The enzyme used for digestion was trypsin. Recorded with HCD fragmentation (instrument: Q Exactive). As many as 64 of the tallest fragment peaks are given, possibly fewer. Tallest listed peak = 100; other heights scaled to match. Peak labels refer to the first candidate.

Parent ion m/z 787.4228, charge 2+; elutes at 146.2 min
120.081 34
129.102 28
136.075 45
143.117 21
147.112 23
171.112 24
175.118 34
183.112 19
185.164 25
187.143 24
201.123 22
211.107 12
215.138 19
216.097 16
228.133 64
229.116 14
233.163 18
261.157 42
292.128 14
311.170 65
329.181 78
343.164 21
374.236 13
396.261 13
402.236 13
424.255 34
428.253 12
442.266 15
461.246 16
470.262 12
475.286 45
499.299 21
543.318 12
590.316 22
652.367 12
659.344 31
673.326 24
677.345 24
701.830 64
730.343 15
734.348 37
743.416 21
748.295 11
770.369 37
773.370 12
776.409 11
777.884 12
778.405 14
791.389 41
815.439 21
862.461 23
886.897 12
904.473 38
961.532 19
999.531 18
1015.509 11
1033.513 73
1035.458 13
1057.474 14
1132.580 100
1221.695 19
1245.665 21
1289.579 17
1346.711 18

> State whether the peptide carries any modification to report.
Yes, record deamidation on N10.

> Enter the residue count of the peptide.
14 amino acid residues.

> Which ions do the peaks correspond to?
1132.580 is y10; 329.181 is b3; 1033.513 is y9; 311.170 is b3-H2O; 228.133 is b2; 475.286 is y4; 261.157 is y2; 791.389 is y7; 904.473 is y8; 424.255 is b4-H2O; 129.102 is y1-H2O; 677.345 is y6; 187.143 is internal TI-CO; 147.112 is y1; 590.316 is y5; 201.123 is internal VE-CO; 1245.665 is y11; 215.138 is internal TI; 1346.711 is y12; 216.097 is internal NT; 442.266 is b4; 229.116 is internal VE; 374.236 is y3; 211.107 is b2-NH3; 773.370 is y7-H2O; 652.367 is b6-H2O; 1015.509 is y9-H2O

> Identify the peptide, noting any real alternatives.
LNTIVELNSN(+0.98)TINK
P(correct): 99%

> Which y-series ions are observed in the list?
y1, y2, y3, y4, y5, y6, y7, y8, y9, y10, y11 and y12.

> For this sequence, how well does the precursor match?
The error is -3.1 ppm, given a calculated m/z of 787.4252.